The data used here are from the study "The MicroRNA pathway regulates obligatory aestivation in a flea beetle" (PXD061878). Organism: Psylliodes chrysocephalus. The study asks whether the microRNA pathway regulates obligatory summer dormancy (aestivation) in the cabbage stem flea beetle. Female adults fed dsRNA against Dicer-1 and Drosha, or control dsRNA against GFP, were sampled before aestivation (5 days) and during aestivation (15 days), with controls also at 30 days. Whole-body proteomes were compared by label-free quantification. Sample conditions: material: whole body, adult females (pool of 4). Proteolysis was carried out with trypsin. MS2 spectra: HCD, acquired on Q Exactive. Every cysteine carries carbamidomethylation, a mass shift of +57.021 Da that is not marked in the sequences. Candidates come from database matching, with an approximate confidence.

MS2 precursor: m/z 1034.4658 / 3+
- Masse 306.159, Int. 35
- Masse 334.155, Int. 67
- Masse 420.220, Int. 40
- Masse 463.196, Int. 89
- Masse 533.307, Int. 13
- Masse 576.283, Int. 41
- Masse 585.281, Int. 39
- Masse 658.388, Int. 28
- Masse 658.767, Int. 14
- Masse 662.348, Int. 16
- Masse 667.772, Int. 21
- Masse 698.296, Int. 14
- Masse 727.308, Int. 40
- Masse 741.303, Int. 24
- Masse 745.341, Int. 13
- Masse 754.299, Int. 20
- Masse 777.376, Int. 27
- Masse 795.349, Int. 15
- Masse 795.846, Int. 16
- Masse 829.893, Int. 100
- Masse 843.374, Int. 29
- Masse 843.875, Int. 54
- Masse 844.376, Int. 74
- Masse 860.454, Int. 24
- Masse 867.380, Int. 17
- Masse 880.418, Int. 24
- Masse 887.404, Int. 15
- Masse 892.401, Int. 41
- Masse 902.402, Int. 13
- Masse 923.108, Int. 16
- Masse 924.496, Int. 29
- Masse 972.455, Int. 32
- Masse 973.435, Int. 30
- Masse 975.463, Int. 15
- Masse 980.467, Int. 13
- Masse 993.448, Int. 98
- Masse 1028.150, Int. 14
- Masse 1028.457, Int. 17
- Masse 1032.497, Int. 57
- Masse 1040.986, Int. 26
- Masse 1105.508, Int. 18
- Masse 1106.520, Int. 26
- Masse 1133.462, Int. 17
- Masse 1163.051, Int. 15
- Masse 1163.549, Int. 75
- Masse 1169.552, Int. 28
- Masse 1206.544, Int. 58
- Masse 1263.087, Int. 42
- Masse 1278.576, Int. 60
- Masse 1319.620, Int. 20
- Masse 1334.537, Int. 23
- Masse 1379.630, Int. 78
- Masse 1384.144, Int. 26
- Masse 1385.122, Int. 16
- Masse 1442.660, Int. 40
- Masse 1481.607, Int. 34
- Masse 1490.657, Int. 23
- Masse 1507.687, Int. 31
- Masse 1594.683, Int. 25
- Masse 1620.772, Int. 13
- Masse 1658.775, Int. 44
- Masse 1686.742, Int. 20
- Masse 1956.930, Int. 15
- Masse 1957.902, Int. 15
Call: WGPHGYGFACGSGFLQTDGLTDDEISASR
Match confidence: very high, 99%
Could also be: n/a
Explained intensity: 40% | Source protein: LIM zinc-binding domain-containing protein (PSYICH_LOCUS7590, A0A9P0CQ77) | Organism: Psylliodes chrysocephalus | Observed mass: 3100.376 Da | Order not shown by the fragments: W1-Y6, G7-F8, G11-G13, A27-R29
Peak assignments:
- 420.220: y4
- 533.307: y5
- 658.767: b13-H2O 2+
- 662.348: y6
- 667.772: b13 2+
- 698.296: b6
- 741.303: b14 2+
- 745.341: y14-H2O 2+
- 777.376: y7
- 892.401: y8
- 902.402: b8
- 973.435: b9
- 993.448: y9
- 1028.457: precursor-H2O 3+
- 1105.508: b21 2+
- 1106.520: y10
- 1133.462: b10
- 1163.549: y11
- 1278.576: y12
- 1334.537: b13
- 1379.630: y13
- 1385.122: b26 2+
- 1481.607: b14
- 1490.657: y14-NH3
- 1507.687: y14
- 1594.683: b15
- 1620.772: y15